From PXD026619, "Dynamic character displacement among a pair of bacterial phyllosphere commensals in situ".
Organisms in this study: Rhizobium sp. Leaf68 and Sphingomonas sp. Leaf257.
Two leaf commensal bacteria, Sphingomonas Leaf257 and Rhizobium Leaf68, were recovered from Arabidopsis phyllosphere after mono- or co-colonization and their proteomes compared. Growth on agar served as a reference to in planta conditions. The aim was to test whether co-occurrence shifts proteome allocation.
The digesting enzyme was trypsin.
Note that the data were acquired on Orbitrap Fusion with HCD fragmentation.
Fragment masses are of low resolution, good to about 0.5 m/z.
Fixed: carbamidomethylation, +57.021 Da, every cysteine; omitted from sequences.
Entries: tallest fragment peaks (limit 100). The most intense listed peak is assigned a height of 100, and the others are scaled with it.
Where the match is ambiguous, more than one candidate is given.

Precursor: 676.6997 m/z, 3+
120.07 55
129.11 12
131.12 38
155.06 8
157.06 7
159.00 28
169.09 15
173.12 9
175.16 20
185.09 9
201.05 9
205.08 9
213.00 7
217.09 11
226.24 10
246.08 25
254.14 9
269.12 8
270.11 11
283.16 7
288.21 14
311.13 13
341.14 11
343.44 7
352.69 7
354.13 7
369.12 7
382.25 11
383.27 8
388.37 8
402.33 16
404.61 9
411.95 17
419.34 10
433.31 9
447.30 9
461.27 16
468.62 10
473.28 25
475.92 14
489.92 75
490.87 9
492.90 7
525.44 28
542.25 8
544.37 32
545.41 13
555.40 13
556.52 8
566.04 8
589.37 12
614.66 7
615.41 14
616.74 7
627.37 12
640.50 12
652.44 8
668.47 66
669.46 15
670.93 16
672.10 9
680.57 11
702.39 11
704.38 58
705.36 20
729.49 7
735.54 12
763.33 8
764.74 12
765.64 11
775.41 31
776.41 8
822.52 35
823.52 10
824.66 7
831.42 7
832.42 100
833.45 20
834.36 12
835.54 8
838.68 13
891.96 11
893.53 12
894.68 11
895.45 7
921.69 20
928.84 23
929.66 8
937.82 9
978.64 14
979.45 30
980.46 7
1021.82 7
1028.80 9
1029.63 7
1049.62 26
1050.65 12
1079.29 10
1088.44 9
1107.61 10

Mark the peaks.
175.16 (y(1) +R) | 288.21 (y(2) +L) | 402.33 (y(3) +N) | 473.28 (y(4) +A) | 544.37 (y(5) +A) | 704.38 (y(6) +C) | 352.69 (y(6)++) | 775.41 (y(7) +A) | 388.37 (y(7)++) | 832.42 (y(8) +G) | 979.45 (y(9) +F) | 1107.61 (y(11) +GA) | 555.40 (b(5)) | 668.47 (b(6) +L) | 822.52 (b(8) +PG) | 411.95 (b(8)++) | 461.27 (b(9)++ +V) | 978.64 (b(10) +G) | 489.92 (b(10)++) | 1049.62 (b(11) +A) | 525.44 (b(11)++) | 627.37 (b(13)++ +FG) | 157.06 (y(1)-H2O) | 169.09 (b(2)-H2O) | 921.69 (y(18)++ or b(9)) | 670.93 (parent-H2O+++) | 120.07 (imm(F)) | 545.41 (y(5) M+1) | 669.46 (b(6) M+1) | 705.36 (y(6) M+1) | 776.41 (y(7) M+1) | 823.52 (b(8) M+1) | 833.45 (y(8) M+1) | 980.46 (y(9) M+1) | 1050.65 (b(11) M+1)

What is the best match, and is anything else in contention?
ADRIVLPGVGAFGACAANLR 99%

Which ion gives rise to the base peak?
m/z 832.42 is identified as y(8), representing the last 8 residues (GACAANLR), charge 1+.